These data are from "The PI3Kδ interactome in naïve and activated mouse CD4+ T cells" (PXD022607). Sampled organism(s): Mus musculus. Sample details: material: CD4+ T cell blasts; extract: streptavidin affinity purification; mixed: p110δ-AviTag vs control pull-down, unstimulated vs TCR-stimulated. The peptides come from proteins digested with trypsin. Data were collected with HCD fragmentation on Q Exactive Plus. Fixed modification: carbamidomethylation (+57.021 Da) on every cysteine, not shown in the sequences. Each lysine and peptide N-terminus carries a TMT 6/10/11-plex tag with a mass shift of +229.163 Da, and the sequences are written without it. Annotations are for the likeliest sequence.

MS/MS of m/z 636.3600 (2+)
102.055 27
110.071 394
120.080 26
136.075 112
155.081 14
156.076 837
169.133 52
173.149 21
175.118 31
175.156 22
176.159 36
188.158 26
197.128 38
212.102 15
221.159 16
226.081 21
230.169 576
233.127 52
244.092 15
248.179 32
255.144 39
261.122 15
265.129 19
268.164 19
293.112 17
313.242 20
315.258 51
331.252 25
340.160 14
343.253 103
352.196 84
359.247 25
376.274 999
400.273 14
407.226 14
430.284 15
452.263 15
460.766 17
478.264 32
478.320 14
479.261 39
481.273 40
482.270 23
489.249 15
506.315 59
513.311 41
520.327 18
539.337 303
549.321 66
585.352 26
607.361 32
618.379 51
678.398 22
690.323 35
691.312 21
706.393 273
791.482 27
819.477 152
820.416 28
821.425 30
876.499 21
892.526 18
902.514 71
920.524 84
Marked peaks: y1 +H 156.076 | y2 +V 255.144 | y3 +P 352.196 | b1 +L 343.253 | b2 +Y 506.315 | b4 +EA 706.393 | b5 +L 819.477 | b6 +T 920.524 | b6-H2O 902.514 | a1 315.258 | a2 478.320 | a3 607.361 | a4 678.398 | a5 791.482 | a6 892.526 | int. PV-CO 169.133 | int. PV 197.128 | int. YE 293.112 | immonium E 102.055 | immonium H 110.071 | immonium Y 136.075 | cleaved tag 230.169
Putative peptide: LYEALTPVH 0.99
PTMs: only the fixed ones; Mass error: -5.5 ppm; Share of listed intensity explained: 57%; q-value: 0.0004; Source protein: Cleavage and polyadenylation specificity factor subunit 3 (Cpsf3, Q9QXK7); Taxon: Mus musculus; Neutral mass: 1270.705 Da; Order taken from the database: E3-A4